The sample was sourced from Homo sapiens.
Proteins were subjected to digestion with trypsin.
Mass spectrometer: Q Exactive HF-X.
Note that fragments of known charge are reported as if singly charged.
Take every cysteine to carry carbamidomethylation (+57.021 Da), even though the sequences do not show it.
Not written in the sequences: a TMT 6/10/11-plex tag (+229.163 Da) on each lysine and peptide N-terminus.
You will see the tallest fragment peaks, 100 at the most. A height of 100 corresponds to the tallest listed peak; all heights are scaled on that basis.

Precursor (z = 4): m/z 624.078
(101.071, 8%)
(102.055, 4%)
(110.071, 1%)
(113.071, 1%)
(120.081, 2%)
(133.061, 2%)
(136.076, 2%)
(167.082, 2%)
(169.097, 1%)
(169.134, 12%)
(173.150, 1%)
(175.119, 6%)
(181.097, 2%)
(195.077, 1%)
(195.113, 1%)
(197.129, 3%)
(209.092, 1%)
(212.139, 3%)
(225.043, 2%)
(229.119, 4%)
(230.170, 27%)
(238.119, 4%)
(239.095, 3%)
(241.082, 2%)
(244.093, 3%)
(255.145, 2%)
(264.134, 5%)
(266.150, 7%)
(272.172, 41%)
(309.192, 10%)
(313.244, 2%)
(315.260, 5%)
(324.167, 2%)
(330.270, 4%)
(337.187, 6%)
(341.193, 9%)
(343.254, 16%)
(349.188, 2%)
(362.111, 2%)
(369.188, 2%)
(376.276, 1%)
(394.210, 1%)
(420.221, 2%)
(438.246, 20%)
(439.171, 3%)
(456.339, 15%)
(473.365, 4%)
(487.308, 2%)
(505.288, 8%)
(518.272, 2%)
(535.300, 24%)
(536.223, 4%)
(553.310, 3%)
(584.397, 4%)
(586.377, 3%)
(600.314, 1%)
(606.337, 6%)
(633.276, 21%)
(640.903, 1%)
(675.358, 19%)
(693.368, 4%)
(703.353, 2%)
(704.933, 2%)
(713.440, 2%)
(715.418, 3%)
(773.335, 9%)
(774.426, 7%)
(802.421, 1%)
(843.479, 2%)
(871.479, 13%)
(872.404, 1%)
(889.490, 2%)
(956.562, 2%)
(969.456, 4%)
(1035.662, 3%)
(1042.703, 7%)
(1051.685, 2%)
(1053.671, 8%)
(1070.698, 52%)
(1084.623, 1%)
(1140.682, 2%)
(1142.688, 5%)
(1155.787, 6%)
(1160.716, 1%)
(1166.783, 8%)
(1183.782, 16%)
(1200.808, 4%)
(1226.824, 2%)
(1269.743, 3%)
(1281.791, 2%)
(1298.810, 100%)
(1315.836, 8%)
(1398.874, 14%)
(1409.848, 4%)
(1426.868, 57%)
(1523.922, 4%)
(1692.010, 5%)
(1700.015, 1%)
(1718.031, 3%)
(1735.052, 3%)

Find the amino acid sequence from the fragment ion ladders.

The neutral mass calculated from the precursor m/z 624.078 and charge 4+ is 2492.283 Da.

y ions read from the C-terminal end; the starting point is water plus a proton (19.018):
y1 175.119: +156.101 = R
y2 272.172: +97.053 = P
y3 439.171: +166.999 = S(+79.97)
y4 536.223: +97.052 = P
y5 633.276: +97.053 = P
From the final y ion to the whole peptide (MH+): 1860.01 = an unread stretch

b series from the N-terminal end, starting value H+ (1.007):
b1 343.254: +342.247 = L/I with the terminal +229.16
b2 456.339: +113.085 = L/I
b3 584.397: +128.058 = Q
b4 713.440: +129.043 = E
b5 1070.698: +357.258 = K(+229.16)
b6 1183.782: +113.084 = L/I
b7 1298.810: +115.028 = D
b8 1426.868: +128.058 = Q
b9 1523.922: +97.054 = P

b 1523.922 plus y 633.276 differs from the neutral mass plus two protons by 337.10 = an unread stretch

What the steps support is LLQEKLDQP(337.10 Da)PPS(ph)PR; they leave the rest open. Read L as L or I.

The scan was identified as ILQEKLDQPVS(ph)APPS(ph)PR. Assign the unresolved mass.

VS(ph)A weighs 337.104, for the gap of 337.10.
Whole peptide: calculated 2492.285 Da, measured 2492.283.

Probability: 0.99
Matched peaks: 101.07 is imm Q, 102.06 is imm E, 169.10 is int AP, 169.13 is int PV-CO, 175.12 is y1, 195.11 is int PP, 197.13 is int PV, 229.12 is int LD, 230.17 is cleaved tag, 244.09 is int DQ, 255.15 is y2-NH3, 266.15 is int APP, 272.17 is y2, 315.26 is a1, 341.19 is y3-H3PO4, 343.25 is b1, 362.11 is int PPS(ph), 438.25 is y4-H3PO4, 439.17 is y3, 456.34 is b2, 487.31 is int EK, 535.30 is y5-H3PO4, 536.22 is y4, 584.40 is b3, 586.38 is int KLD, 606.34 is y6-H3PO4, 633.28 is y5, 640.90 is b7-H2O 2+, 704.93 is b8-H2O 2+, 713.44 is b4, 715.42 is int EKLD, 773.34 is y7-H3PO4, 872.40 is y8-H3PO4, 969.46 is y9-H3PO4, 1042.70 is a5, 1053.67 is b5-NH3, 1070.70 is b5, 1155.79 is a6, 1183.78 is b6, 1281.79 is b7-NH3, 1298.81 is b7, 1398.87 is a8, 1409.85 is b8-NH3, 1426.87 is b8, 1523.92 is b9, 1692.01 is b11-H3PO4